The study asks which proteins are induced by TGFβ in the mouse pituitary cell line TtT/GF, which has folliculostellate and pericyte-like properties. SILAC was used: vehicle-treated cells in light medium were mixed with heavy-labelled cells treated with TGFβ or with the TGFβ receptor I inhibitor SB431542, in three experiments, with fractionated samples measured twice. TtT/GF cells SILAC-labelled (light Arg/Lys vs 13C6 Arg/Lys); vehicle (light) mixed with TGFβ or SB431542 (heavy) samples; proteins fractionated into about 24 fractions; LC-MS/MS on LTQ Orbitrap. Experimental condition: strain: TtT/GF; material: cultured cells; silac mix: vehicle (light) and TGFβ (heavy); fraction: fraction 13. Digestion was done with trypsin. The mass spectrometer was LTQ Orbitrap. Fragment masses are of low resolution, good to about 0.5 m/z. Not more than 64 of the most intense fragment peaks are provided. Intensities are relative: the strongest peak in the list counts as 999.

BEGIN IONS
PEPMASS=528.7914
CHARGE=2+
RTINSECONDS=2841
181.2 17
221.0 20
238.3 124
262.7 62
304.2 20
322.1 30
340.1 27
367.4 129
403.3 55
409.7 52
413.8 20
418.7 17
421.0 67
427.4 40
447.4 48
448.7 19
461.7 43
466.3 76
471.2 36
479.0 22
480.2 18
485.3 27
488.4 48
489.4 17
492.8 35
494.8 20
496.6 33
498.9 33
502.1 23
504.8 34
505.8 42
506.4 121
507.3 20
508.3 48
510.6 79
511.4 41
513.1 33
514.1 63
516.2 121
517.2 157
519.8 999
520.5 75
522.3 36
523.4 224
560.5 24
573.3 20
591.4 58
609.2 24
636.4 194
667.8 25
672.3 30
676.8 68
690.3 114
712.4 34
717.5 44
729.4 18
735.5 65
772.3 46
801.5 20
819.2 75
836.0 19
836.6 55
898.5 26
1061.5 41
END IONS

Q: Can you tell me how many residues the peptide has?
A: 10 amino acid residues.

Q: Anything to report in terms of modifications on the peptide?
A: Yep: a heavy SILAC label on R10.

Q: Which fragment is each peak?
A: [(519.8, "parent-H2O++"), (523.4, "y5+"), (636.4, "y6+"), (367.4, "y3+"), (238.3, "y2+"), (516.2, "b5-H2O+"), (506.4, "y5-NH3+ or a5+"), (690.3, "b7+"), (466.3, "y4+"), (735.5, "y7+"), (591.4, "b6+"), (836.6, "y8+"), (403.3, "b4-H2O+"), (717.5, "y7-H2O+"), (322.1, "b3+"), (672.3, "b7-H2O+"), (304.2, "b3-H2O+"), (573.3, "b6-H2O+"), (801.5, "b8-H2O+"), (181.2, "y1+")]

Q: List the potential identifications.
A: GYTVLGVEGR(+6.02)
ID confidence: 99%

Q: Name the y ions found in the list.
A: y1, y2, y3, y4, y5, y6, y7 and y8.